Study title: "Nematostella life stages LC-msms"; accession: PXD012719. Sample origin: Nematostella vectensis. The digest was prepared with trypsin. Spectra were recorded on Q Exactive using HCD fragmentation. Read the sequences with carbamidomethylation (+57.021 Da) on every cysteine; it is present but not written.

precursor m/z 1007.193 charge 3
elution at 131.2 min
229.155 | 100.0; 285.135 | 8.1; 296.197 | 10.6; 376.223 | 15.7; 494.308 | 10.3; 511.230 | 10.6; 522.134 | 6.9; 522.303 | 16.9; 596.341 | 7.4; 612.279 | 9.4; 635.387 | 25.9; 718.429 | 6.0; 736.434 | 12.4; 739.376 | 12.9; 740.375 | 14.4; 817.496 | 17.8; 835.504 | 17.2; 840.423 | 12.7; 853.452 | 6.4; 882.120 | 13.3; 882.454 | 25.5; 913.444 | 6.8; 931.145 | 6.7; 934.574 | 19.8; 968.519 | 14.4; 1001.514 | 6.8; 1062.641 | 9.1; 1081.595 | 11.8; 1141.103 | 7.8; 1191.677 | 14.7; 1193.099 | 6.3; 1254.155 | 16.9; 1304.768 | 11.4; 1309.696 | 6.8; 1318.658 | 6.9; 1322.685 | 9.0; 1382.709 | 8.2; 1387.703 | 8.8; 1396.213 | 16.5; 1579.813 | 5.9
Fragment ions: 229.16: y2, 376.22: y3, 739.38: y6, 840.42: y7, 968.52: y8, 1081.60: y9, 1193.10: y20^2, 522.30: b5, 635.39: b6, 736.43: b7, 835.50: b8, 934.57: b9, 1062.64: b10, 1191.68: b11, 596.34: b11^2, 1304.77: b12, 1579.81: b14, 913.44: b16^2, 1141.10: b20^2, 1254.16: b22^2, 1322.69: b23^2, 1396.21: b24^2, 296.20: b3-H2O, 718.43: b7-H2O, 817.50: b8-H2O, 1387.70: b24-NH3^2, 494.31: a5, 1001.51: precursor-NH3^3, 285.14: int(HF), 511.23: int(PEHF), 522.13: int(CDMD)
Leading candidate: VTLAHLTVVQELCDMDLLKTPEHFPI - almost certain
Modifications: only the fixed ones | Calculated mass: 3018.5559 Da | Bond coverage: 17 of 25 | From protein: Vitellogenin (NEMVEDRAFT_v1g205229, A7S177) | Location: 487-512 | Neutral mass: 3018.557 Da | Specificity: one end was not made by the enzyme | Residues whose order the peaks leave open: V1-H5, C13-D14, M15-D16, P21-E22, P25-I26